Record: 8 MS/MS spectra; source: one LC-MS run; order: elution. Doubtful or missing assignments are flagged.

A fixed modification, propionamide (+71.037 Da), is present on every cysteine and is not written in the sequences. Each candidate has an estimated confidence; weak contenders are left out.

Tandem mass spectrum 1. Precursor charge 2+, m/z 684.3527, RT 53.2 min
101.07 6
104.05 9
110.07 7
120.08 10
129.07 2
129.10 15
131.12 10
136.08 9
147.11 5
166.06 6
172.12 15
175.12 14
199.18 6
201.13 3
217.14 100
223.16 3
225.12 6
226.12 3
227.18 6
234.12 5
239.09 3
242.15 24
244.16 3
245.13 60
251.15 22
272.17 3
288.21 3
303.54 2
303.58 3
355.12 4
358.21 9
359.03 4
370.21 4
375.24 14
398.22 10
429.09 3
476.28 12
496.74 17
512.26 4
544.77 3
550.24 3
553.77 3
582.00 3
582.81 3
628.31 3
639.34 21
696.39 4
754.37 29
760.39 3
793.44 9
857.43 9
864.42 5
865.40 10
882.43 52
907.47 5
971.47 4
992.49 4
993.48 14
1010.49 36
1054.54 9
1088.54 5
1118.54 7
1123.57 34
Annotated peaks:
y1 +R	175.12
y2 +L	288.21
y3 +S	375.24
y4 +T	476.28
y5 +Y	639.34
y6 +N[+0.9840]	754.37
y7 +Q	882.43
y8 +Q	1010.49
y9 +L	1123.57
b2 +MI	245.13
b3 +L	358.21
b8	993.48
y7-18	864.42
y7-17	865.40
y8-18	992.49
y8-18(2+)	496.74
y9-17(2+)	553.77
a2	217.14
internal IL-28	199.18
internal SL	201.13
internal IL	227.18
internal LQ	242.15
internal LQQ	370.21
immonium Q	101.07
immonium M	104.05
immonium Y	136.08
Peptide call: MILQQN[+0.9840]YTSLR (0.99)
Calculated mass: 1366.6915 Da
From protein: Acyl-coenzyme A synthetase ACSM1, mitochondrial (ACSM1, Q9BEA2)
Residues the ladder does not order: M1-I2

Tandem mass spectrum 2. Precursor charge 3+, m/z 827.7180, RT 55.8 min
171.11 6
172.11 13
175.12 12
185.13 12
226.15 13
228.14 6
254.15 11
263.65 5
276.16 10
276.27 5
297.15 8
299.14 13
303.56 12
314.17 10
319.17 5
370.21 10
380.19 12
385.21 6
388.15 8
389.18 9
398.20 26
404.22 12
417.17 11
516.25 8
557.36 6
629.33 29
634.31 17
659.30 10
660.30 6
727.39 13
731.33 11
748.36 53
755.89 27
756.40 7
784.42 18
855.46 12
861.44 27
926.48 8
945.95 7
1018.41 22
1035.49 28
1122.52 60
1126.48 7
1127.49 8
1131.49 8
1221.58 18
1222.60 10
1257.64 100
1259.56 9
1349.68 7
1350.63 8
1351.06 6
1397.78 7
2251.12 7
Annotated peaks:
y1 +R	175.12
y2 +T	276.16
y3 +Q	404.22
y5 +TE	634.31
y6 +N	748.36
y7 +L	861.44
y8 +C	1035.49
y9 +S	1122.52
y10 +V	1221.58
b2 +LA	185.13
b3 +E	314.17
b4 +A	385.21
b5 +M	516.25
b10	1018.41
b12 +LQ	1259.56
y6-17	731.33
internal QV	228.14
internal DSGQ	388.15
Peptide call: LAEAMDSGQDLQVSCLNTEQTR picked at isotope +1 (0.98)
Calculated mass: 2479.1319 Da
From protein: Hydroxyproline dehydrogenase (PRODH2, A6QQ74)
Residues the ladder does not order: L1-A2, D6-D10, L11-Q12, T18-E19

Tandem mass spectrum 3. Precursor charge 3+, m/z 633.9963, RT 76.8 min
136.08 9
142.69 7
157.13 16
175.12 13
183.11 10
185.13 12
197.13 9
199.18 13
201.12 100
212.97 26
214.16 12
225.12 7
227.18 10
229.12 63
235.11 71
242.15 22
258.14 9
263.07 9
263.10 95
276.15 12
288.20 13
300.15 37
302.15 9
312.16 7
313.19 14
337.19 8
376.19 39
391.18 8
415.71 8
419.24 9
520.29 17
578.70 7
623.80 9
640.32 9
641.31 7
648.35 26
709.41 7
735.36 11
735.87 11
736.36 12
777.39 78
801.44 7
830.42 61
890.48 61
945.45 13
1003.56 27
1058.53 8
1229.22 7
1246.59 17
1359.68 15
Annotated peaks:
y2 +EK	276.15
y3 +D	391.18
y7	830.42
y7(2+)	415.71
y8 +D	945.45
y9 +L	1058.53
y11 +GM	1246.59
y11(2+)	623.80
y12 +L	1359.68
b2 +DL	229.12
b3 +A	300.15
y2-18	258.14
y13-18(2+)	735.36
y13-17(2+)	735.87
a2	201.12
internal LGM	302.15
internal PAE[+14.0157]	312.16
internal AIQ	313.19
Peptide call: DLAIQLGMLDPAE[+14.0157]KDEK (0.80) / DLAIQLGMLDPAEK[+14.0157]DEK (0.05)

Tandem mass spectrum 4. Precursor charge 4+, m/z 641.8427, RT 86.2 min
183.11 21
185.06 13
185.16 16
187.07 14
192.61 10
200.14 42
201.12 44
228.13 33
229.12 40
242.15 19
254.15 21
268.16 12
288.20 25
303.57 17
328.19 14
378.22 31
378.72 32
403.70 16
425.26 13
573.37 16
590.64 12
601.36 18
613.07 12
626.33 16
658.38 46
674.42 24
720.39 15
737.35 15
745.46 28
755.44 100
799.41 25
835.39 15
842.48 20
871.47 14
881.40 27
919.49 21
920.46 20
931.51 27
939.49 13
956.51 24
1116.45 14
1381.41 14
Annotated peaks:
y2 +LR	288.20
y5 +ALE	601.36
y6 +G	658.38
y7 +P	755.44
y7(2+)	378.22
y8 +S	842.48
y9 +N	956.51
y23(4+)	613.07
b2 +LD	229.12
b8	881.40
y9-17	939.49
a2	201.12
internal LN-28	200.14
internal LN	228.13
internal GAL	242.15
y7(2+) iso1	378.72
Peptide call: LDTM[+15.9949]GFTVLATVLDLNSPGALELR picked at isotope +2 (0.90)
Calculated mass: 2561.3411 Da
From protein: 11-beta-hydroxysteroid dehydrogenase type 2 (HSD11B2, O77667)
Residues the ladder does not order: T3-V8, L9-L15, A20-E22, L23-R24

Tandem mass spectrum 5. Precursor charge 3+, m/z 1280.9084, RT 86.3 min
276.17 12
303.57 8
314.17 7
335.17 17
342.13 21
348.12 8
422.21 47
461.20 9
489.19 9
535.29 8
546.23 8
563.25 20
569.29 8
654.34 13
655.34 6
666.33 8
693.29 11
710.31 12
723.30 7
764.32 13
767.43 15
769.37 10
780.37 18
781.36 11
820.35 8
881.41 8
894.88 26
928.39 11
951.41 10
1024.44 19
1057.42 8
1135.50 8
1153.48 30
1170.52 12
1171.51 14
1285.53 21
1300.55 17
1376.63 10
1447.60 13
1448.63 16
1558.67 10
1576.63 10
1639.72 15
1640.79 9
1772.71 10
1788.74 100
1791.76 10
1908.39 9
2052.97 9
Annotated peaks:
y3 +MGK	335.17
y4 +S	422.21
y5 +L	535.29
y6 +M	666.33
y7 +N	780.37
y9 +ED	1024.44
y10 +E	1153.48
y11 +F	1300.55
y12 +F	1447.60
y15 +PDE	1788.74
y15(2+)	894.88
y16(2+) +L	951.41
b5	563.25
b6 +F	710.31
b7 +A	781.36
b8 +M[+15.9949]	928.39
b9 +E	1057.42
b10 +I	1170.52
b11 +D	1285.53
b15	1639.72
y13-18	1558.67
b6-17	693.29
b7-17	764.32
internal AEL	314.17
internal PDE	342.13
internal AM[+15.9949]E	348.12
internal AM[+15.9949]EI	461.20
b10 iso1	1171.51
Peptide call: GYDNLFAM[+15.9949]EIDPSLGVAELPDEFFEEDNMLSMGK picked at isotope +1 (0.99)
Calculated mass: 3838.6940 Da
Residues the ladder does not order: G1-L5, P12-G15, V16-E18, P20-E22, E26-D27, M32-K34

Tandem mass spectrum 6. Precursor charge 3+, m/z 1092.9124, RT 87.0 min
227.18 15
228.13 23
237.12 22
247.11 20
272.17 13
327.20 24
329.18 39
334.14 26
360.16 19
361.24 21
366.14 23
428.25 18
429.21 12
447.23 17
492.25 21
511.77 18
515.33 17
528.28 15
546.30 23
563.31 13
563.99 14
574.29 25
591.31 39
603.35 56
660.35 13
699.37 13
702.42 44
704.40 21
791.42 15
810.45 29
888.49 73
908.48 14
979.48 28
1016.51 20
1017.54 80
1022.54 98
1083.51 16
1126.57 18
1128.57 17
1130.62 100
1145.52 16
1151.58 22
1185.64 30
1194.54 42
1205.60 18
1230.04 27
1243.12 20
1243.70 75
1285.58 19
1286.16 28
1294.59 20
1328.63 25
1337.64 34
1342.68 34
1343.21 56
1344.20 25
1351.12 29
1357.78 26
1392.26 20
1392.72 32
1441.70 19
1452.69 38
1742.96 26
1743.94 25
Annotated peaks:
y3 +TLK	361.24
y5 +NQ	603.35
y6 +V	702.42
y7 +W	888.49
y8 +E	1017.54
y9 +I	1130.62
y10 +I	1243.70
y23(2+)	1286.16
y25(2+) +VL	1392.26
b4	492.25
b5 +V	591.31
b6 +L	704.40
b7 +S	791.42
b11	1205.60
b19(2+)	1016.51
b2-18	247.11
b5-17	574.29
a2	237.12
internal LNV	327.20
internal TLN	329.18
internal TLNV	428.25
internal IEW	429.21
Peptide call: YTLNVLSDLGEGEKVNDAIIIEWVNQTLK picked at isotope +2 (0.85)
Calculated mass: 3273.7133 Da
From protein: Plastin-1 (PLS1, A6H742)
Residues the ladder does not order: Y1-N4, D8-E11, G12-I19, N25-Q26, T27-K29

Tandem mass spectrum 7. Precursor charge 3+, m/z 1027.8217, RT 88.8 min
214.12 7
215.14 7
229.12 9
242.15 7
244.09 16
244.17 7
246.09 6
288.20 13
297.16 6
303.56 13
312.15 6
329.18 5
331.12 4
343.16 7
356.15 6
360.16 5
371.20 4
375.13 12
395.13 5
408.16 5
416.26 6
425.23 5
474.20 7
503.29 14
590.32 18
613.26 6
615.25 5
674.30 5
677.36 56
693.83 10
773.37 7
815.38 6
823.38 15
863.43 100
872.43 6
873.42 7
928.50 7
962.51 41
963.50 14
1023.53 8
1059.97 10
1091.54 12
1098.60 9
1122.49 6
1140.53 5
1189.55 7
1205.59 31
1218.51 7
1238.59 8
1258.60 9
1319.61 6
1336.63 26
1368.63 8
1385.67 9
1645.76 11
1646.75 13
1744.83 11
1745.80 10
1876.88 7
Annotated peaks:
y2 +IR	288.20
y3 +Q	416.26
y4 +S	503.29
y5 +S	590.32
y6 +S	677.36
y7 +W	863.43
y8 +V	962.51
y9 +E	1091.54
y10 +N	1205.59
y11 +M	1336.63
b2 +VN	214.12
b11	1238.59
b12 +F	1385.67
b14 +ME	1645.76
b14(2+)	823.38
b15 +V	1744.83
b18(2+) +MNE	1059.97
y11-17	1319.61
b3-18	297.16
b12-17	1368.63
internal TL	215.14
internal EV	229.12
internal QI	242.15
internal NE	244.09
internal MN	246.09
internal NTL	329.18
internal NEV	343.16
internal MEV	360.16
internal QEL	371.20
internal MNE	375.13
internal EFM	408.16
Peptide call: VNTLSQELHSEFMEVMNEVWSSSQIR picked at isotope +1 (0.99)
Calculated mass: 3079.4379 Da
Residues the ladder does not order: V1-N2, T3-E11, M13-E14, I25-R26

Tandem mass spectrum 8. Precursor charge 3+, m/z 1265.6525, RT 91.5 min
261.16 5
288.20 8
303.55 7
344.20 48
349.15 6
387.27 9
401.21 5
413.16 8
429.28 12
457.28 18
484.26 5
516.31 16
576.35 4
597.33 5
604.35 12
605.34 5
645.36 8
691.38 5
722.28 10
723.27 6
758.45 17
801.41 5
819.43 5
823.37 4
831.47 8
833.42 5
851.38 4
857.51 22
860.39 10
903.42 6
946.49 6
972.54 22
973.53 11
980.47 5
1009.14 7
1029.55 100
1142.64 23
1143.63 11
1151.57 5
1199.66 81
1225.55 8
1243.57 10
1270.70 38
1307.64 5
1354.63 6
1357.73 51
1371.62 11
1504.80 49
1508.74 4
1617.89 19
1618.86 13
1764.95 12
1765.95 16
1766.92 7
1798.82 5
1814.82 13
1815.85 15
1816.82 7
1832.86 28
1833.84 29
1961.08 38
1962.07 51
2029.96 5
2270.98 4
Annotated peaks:
y2 +IR	288.20
y3 +V	387.27
y4 +E	516.31
y5 +E	645.36
y6 +L	758.45
y7 +V	857.51
y8 +D	972.54
y9 +G	1029.55
y10 +I	1142.64
y11 +G	1199.66
y12 +A	1270.70
y13 +S	1357.73
y14 +F	1504.80
y15 +I	1617.89
y16 +F	1764.95
y18 +PV	1961.08
b10	1243.57
b11 +Q	1371.62
b14(2+) +QYG	860.39
b15 +I	1832.86
b6-18	722.28
b6-17	723.27
b10-18	1225.55
b13-17(2+)	823.37
b14-18(2+)	851.38
b15-18	1814.82
b15-17	1815.85
internal FI	261.16
internal PVF	344.20
internal QYG	349.15
internal IPVF	457.28
internal PVFIF	604.35
internal PVFIFS	691.38
y16 iso1	1765.95
y18 iso1	1962.07
Peptide call: EGYENFFDKLQQYGIPVFIFSAGIGDVLEEVIR picked at isotope +2 (0.98)
Calculated mass: 3791.9087 Da
From protein: 5'-nucleotidase (NT5C3A, A0AAA9TWP9)
Residues the ladder does not order: E1-L10, Q12-G14, P16-V17, I32-R33

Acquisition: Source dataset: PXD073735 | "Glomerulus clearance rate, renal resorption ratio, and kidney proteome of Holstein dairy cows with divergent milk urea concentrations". The sample comes from Bos taurus. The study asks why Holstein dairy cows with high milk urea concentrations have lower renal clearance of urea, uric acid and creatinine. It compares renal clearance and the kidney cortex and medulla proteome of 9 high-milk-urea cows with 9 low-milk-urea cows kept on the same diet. Sample details: strain: German Holstein; material: kidney cortex and medulla; medium: total mixed ration, 15% crude protein. The sample was digested using trypsin. The instrument used was Q Exactive HF.